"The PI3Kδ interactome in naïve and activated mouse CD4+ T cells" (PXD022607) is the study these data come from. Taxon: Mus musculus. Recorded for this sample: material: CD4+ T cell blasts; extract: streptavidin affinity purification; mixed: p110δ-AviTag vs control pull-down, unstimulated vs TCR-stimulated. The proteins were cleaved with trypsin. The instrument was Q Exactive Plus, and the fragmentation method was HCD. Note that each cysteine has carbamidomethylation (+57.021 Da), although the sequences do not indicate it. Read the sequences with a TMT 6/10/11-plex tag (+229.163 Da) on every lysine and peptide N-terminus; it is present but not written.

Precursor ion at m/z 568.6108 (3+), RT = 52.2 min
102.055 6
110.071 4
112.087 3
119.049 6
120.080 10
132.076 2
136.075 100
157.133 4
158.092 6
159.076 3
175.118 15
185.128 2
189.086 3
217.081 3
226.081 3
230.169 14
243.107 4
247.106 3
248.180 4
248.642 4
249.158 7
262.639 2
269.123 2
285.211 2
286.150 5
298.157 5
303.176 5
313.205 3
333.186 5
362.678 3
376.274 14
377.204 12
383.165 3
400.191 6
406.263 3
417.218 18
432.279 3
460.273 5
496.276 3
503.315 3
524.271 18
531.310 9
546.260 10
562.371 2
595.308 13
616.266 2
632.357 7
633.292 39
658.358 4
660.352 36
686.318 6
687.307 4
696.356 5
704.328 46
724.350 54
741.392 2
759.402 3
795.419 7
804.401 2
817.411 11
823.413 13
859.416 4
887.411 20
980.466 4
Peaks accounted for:
ion	m/z
immonium Y	136.075
b4	724.350
y6	704.328
y5	633.292
b4-CH4SO	660.352
b5	887.411
b2	524.271
y3	417.218
y1	175.118
whole tag	230.169
b3	595.308
b5-CH4SO	823.413
b1	377.204
y7	817.411
immonium F	120.080
y4	546.260
b3-CH4SO	531.310
y3-NH3	400.191
immonium E	102.055
y6-H2O	686.318
y1-NH3	158.092
a4	696.356
y2-NH3	286.150
b2-CH4SO	460.273
y2	303.176
int LA-CO	157.133
y8	980.466
int NQ	243.107
a5	859.416
y6-NH3	687.307
int AS	159.076
int SE-CO	189.086
int SE	217.081
a2	496.276
immonium R-NH3	112.087
y5-NH3	616.266
int LA	185.128
Best candidate: M[Oxidation]FAEYLASENQR, 99%
PTMs: oxidation on M1; Calculated monoisotopic mass: 1702.8188 Da; Explained intensity: 83%; Protein: Coatomer subunit epsilon (Cope, O89079); Measured neutral mass: 1702.811 Da; Residues the ladder does not order: none